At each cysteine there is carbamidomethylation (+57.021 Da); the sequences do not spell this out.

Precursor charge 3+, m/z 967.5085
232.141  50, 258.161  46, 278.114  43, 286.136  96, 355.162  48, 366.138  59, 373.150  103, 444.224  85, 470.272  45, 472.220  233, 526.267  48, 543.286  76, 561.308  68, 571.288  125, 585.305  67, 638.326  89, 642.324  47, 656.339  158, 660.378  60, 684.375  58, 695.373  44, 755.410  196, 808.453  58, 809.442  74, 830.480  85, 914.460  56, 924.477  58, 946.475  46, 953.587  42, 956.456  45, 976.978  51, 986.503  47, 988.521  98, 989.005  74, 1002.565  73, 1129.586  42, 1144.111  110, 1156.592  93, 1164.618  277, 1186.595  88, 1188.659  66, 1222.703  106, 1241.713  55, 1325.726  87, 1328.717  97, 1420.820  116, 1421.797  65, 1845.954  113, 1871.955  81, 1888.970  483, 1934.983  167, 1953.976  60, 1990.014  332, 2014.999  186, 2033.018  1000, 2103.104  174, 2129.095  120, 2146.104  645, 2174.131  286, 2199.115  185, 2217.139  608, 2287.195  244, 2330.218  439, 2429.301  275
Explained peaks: 232.141 y2; 286.136 b3; 373.150 internal GEW; 444.224 a4; 472.220 b4; 561.308 y5; 571.288 b5; 660.378 y6; 684.375 b6; 755.410 b7; 830.480 y8; 1002.565 y10; 1156.592 y23-H2O(2+); 1188.659 y12; 1325.726 y13; 1871.955 y18-NH3; 1888.970 y18; 2014.999 y20-H2O; 2033.018 y20; 2129.095 y21-NH3; 2146.104 y21; 2199.115 y22-H2O; 2217.139 y22; 2330.218 y23; 2429.301 y24
Putative peptide: VGEWVLAIGSPFGFDHSVTAGIVSAK(carb)GR (prob. 65%)
Neutral mass: 2899.504 Da

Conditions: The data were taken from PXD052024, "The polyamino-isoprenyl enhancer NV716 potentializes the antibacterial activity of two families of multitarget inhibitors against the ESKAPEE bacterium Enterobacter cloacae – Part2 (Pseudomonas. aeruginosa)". Material from Pseudomonas aeruginosa BWHPSA046 was analysed. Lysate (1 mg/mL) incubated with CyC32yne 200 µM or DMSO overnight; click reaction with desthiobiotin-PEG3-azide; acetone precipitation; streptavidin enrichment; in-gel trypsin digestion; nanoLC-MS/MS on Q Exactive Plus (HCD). The sample: strain: PAO1; material: total cell lysate; extract: streptavidin enrichment of desthiobiotin-clicked proteins. Proteins were proteolysed with trypsin. Spectra from Q Exactive Plus. Processing: isotope clusters collapsed and converted to charge 1; other peaks left as measured.